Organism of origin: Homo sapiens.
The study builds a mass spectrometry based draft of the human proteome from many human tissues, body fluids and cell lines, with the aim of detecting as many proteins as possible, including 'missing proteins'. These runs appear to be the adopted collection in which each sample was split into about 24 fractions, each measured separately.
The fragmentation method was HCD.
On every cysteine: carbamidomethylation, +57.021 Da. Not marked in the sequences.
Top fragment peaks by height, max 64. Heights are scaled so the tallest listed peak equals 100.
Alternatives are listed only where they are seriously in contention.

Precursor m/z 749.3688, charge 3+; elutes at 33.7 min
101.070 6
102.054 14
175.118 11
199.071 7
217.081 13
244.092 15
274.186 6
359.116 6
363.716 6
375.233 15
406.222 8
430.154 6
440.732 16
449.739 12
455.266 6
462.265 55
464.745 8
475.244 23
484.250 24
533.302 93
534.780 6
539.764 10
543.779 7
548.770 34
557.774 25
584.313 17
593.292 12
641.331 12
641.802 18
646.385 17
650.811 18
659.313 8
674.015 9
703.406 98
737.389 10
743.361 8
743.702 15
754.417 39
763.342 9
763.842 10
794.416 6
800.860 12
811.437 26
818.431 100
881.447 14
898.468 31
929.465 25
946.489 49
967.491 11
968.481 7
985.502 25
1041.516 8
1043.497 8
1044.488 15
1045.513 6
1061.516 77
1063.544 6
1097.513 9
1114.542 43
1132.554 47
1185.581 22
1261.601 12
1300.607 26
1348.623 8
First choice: QGRLEGLGSSEADQDGLASTVR (confident, 99%)
Elemental formula: C90H152N30O37; Share of listed intensity explained: 93%; Backbone bonds with an ion: 18 of 21; Protein: Cytoskeleton-associated protein 4 (CKAP4, Q07065); Residues: 452-473; Precursor neutral mass: 2245.085 Da; Order taken from the database: Q1-L4
Peak identities: 101.070 (a1), 102.054 (E immonium), 175.118 (y1), 199.071 (internal SE-H2O), 217.081 (internal SE), 244.092 (internal DQ), 274.186 (y2), 359.116 (internal DQD), 375.233 (y3), 406.222 (b8++), 430.154 (internal ADQD), 440.732 (b9-H2O++), 449.739 (b9++), 455.266 (b4), 462.265 (y4), 464.745 (y9-H2O++), 484.250 (b10-H2O++), 533.302 (y5), 548.770 (b11-H2O++), 557.774 (b11++), 584.313 (b5), 593.292 (b12++), 641.331 (b6), 641.802 (b13-H2O++), 646.385 (y6), 650.811 (b13++), 703.406 (y7), 737.389 (b7-NH3), 743.361 (prec-H2O+++), 743.702 (prec-H2O+++ M+1), 754.417 (b7), 763.342 (b15-H2O++), 763.842 (b15-NH3++), 794.416 (b8-NH3), 800.860 (b16++), 811.437 (b8), 818.431 (y8), 881.447 (b9-NH3), 898.468 (b9), 929.465 (y9-NH3), 946.489 (y9), 967.491 (b10-H2O), 968.481 (b10-NH3), 985.502 (b10), 1043.497 (y10-H2O), 1044.488 (y10-NH3), 1061.516 (y10), 1097.513 (b11-NH3), 1114.542 (b11), 1132.554 (y11), 1185.581 (b12), 1261.601 (y12), 1300.607 (b13), 1348.623 (y13)